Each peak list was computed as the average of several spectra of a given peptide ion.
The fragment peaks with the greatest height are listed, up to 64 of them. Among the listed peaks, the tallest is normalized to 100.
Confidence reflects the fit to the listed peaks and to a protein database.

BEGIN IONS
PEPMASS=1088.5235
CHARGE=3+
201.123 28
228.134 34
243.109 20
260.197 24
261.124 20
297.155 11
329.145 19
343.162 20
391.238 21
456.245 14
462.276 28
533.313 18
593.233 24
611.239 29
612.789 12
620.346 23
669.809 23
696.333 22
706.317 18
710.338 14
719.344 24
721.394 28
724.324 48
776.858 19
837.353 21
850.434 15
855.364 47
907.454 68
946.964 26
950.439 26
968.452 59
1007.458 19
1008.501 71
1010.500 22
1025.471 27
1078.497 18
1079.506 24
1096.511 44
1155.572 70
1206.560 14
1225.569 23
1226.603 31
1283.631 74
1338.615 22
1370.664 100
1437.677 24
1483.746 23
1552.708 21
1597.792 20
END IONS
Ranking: {"EAEGSHIMLGAQNVDLN[+0.9840]LSGAFTGETSAAMLK": "secure, 99%"}
Mods: deamidation on N17; Molecular formula: C138H223N37O50S2; Calculated monoisotopic mass: 3262.5486 Da
Peak labels:
260.20 → y2
391.24 → y3
462.28 → y4
533.31 → y5
620.35 → y6
721.39 → y7
850.43 → y8
907.45 → y9
1008.50 → y10
1155.57 → y11
1226.60 → y12
1283.63 → y13
1370.66 → y14
1483.75 → y15
611.24 → b6
724.32 → b7
855.36 → b8
968.45 → b9
1025.47 → b10
1096.51 → b11
612.79 → b12(2+)
1338.62 → b13
669.81 → b13(2+)
1437.68 → b14
719.34 → b14(2+)
1552.71 → b15
776.86 → b15(2+)
593.23 → b6-H2O
706.32 → b7-H2O
837.35 → b8-H2O
950.44 → b9-H2O
1007.46 → b10-H2O
1078.50 → b11-H2O
1206.56 → b12-H2O
710.34 → b14-H2O(2+)
696.33 → a7
201.12 → int(LS)
243.11 → int(QN)
329.15 → int(NVD)

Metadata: organism=Escherichia coli. How were the ions fragmented? By HCD.